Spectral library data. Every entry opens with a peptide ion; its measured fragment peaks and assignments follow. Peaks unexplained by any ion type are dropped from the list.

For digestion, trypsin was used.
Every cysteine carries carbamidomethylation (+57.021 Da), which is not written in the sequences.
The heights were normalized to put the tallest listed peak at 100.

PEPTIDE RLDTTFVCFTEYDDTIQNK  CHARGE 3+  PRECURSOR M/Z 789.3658
261.157 = 13 y2
389.208 = 13 y3
502.291 = 17 y4
570.763 = 17 b9^2+
587.310 = 40 b5
603.340 = 27 y5
605.270 = 17 y10-17^2+
613.776 = 65 y10^2+
621.300 = 16 b10^2+
621.800 = 17 b10^2+ 13C
734.375 = 48 b6
767.342 = 23 b12^2+
816.372 = 19 y7-17
833.401 = 63 y7
833.451 = 100 b7
996.455 = 21 y8
1223.581 = 52 b10-18
1352.614 = 33 b11-18
1370.627 = 43 b11
Chance of being right: 0.99